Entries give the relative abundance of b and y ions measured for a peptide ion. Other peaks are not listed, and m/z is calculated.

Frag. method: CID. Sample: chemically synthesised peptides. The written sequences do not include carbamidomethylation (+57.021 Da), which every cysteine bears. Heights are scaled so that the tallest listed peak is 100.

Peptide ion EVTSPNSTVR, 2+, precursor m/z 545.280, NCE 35
[
175.119 <2%> "y1"
229.118 <7%> "b2"
274.187 <5%> "y2"
330.166 <3%> "b3"
337.185 <21%> "y6++"
375.235 <7%> "y3"
380.701 <47%> "y7++"
417.198 <3%> "b4"
431.225 <22%> "y8++"
462.267 <7%> "y4"
576.310 <4%> "y5"
673.363 <100%> "y6"
760.395 <19%> "y7"
861.442 <33%> "y8"
]

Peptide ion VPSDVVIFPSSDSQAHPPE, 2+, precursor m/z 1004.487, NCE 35
[
342.166 <6%> "y3"
399.187 <8%> "b4"
479.225 <1%> "y4"
498.256 <12%> "b5"
597.324 <10%> "b6"
710.408 <18%> "b7"
765.353 <5%> "y7"
833.907 <3%> "b16++"
857.477 <25%> "b8"
880.380 <2%> "y8"
954.529 <4%> "b9"
967.412 <2%> "y9"
1054.444 <5%> "y10"
1151.496 <100%> "y11"
1243.620 <3%> "b12"
1298.565 <74%> "y12"
1411.649 <32%> "y13"
1510.717 <12%> "y14"
1529.748 <2%> "b15"
1609.786 <2%> "y15"
1666.807 <11%> "b16"
]

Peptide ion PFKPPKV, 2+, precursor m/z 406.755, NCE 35
[
245.128 <16%> "b2"
246.181 <4%> "y2"
284.694 <1%> "y5++"
343.234 <2%> "y3"
348.216 <100%> "b6++"
358.229 <5%> "y6++"
373.223 <6%> "b3"
440.287 <29%> "y4"
567.329 <1%> "b5"
568.382 <34%> "y5"
695.424 <4%> "b6"
715.450 <16%> "y6"
]

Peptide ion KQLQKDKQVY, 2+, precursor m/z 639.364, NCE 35
[
182.081 <1%> "y1"
257.161 <2%> "b2"
281.150 <4%> "y2"
370.245 <5%> "b3"
390.716 <6%> "y6++"
409.208 <2%> "y3"
435.264 <5%> "b7++"
498.303 <2%> "b4"
499.293 <21%> "b8++"
537.303 <16%> "y4"
548.827 <100%> "b9++"
575.317 <24%> "y9++"
626.398 <7%> "b5"
652.330 <3%> "y5"
741.425 <13%> "b6"
780.425 <6%> "y6"
869.520 <9%> "b7"
908.484 <3%> "y7"
997.579 <2%> "b8"
1021.568 <9%> "y8"
1149.626 <3%> "y9"
]

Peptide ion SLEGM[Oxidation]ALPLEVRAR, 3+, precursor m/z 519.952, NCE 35
[
201.123 <8%> "b2"
330.166 <3%> "b3"
387.187 <2%> "b4"
420.756 <16%> "y7++"
477.298 <7%> "y8++"
512.817 <10%> "y9++"
586.334 <5%> "y10++"
614.845 <26%> "y11++"
679.366 <100%> "y12++"
718.344 <1%> "b7"
]

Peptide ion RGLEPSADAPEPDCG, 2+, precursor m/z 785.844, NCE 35
[
236.070 <4%> "y2"
327.214 <1%> "b3"
351.097 <2%> "y3"
448.150 <57%> "y4"
449.225 <7%> "b9++"
456.257 <16%> "b4"
497.751 <1%> "b10++"
577.192 <2%> "y5"
610.799 <2%> "b12++"
640.341 <5%> "b6"
668.312 <3%> "b13++"
674.245 <51%> "y6"
711.378 <19%> "b7"
745.282 <15%> "y7"
748.328 <30%> "b14++"
826.405 <18%> "b8"
860.309 <4%> "y8"
897.442 <58%> "b9"
931.346 <2%> "y9"
994.495 <2%> "b10"
1115.431 <17%> "y11"
1123.538 <100%> "b11"
1244.474 <1%> "y12"
1335.618 <7%> "b13"
]

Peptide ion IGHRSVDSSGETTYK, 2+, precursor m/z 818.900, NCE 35
[
308.172 <2%> "b3"
310.176 <5%> "y2"
411.224 <5%> "y3"
464.273 <2%> "b4"
470.236 <2%> "b9++"
512.271 <10%> "y4"
551.305 <2%> "b5"
563.268 <12%> "b11++"
641.314 <3%> "y5"
650.373 <10%> "b6"
664.315 <7%> "b13++"
665.318 <3%> "y12++"
698.336 <5%> "y6"
733.847 <6%> "y13++"
745.847 <8%> "b14++"
765.400 <100%> "b7"
785.368 <5%> "y7"
852.432 <2%> "b8"
872.400 <78%> "y8"
939.464 <3%> "b9"
987.427 <7%> "y9"
996.486 <6%> "b10"
1086.495 <1%> "y10"
1125.528 <25%> "b11"
1173.527 <5%> "y11"
1226.576 <3%> "b12"
1327.624 <7%> "b13"
1490.687 <6%> "b14"
]